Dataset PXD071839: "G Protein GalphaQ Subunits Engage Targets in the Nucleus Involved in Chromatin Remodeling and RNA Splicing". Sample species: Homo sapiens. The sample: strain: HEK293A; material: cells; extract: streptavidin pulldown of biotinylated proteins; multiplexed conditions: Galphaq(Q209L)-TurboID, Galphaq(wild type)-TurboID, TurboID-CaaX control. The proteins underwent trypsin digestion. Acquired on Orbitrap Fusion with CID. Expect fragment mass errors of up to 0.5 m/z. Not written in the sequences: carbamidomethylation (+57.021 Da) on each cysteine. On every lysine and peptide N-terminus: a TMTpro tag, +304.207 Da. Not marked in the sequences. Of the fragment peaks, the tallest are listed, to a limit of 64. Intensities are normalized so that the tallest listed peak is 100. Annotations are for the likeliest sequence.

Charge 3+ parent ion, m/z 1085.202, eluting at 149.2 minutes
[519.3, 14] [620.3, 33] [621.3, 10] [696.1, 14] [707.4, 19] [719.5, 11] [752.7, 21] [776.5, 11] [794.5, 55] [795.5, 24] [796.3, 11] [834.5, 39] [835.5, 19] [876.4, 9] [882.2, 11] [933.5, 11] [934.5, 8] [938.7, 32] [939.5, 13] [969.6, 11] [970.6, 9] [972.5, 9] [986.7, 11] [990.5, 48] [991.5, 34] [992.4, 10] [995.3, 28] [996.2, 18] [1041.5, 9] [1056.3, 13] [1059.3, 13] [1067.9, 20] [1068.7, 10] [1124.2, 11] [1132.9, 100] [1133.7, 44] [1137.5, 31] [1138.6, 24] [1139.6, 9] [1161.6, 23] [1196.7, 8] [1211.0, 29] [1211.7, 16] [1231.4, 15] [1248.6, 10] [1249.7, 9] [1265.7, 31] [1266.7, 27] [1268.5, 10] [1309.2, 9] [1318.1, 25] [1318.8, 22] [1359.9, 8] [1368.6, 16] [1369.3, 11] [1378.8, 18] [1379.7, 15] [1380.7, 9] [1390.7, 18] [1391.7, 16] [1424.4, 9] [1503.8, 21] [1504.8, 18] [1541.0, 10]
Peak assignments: y4 = 519.3, y5 +T = 620.3, y6 +V = 719.5, y7 +D = 834.5, y8 +V = 933.5, y9 +G = 990.5, y10 +F = 1137.5, y11 +Q = 1265.7, y12 +I = 1378.8, y20²⁺ = 1133.7, b4 = 707.4, b5 +S = 794.5, b10 = 1390.7, b11 +L = 1503.8, b14²⁺ +SGD = 882.2, b15²⁺ +I = 938.7, b16²⁺ +I = 995.3, b17²⁺ +Q = 1059.3, b18²⁺ +F = 1132.9, b20²⁺ +GV = 1211.0, b23²⁺ +DVT = 1368.6, y9-H2O = 972.5, y11-NH3 = 1248.6, b5-H2O = 776.5, y5 M+1 = 621.3, b5 M+1 = 795.5, y7 M+1 = 835.5, y8 M+1 = 934.5, y9 M+1 = 991.5, y10 M+1 = 1138.6, y11-NH3 M+1 = 1249.7, y11 M+1 = 1266.7, y12 M+1 = 1379.7, b10 M+1 = 1391.7, b11 M+1 = 1504.8
Rank 1: GSEESPPCEILSGDIIQFGVDVTENTR (0.99)
Modified residues: only the fixed ones
Molecular formula: C132[13C]7H222N34[15N]2O51S
Explained intensity: 69%
Backbone bonds with an ion: 15 of 26
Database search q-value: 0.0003
Protein: Sarcolemmal membrane-associated protein (SLMAP, Q14BN4)
Position in protein: 88-114
Order not fixed by the main ion series: G1-E4, C8-I10, S12-D14, E24-R27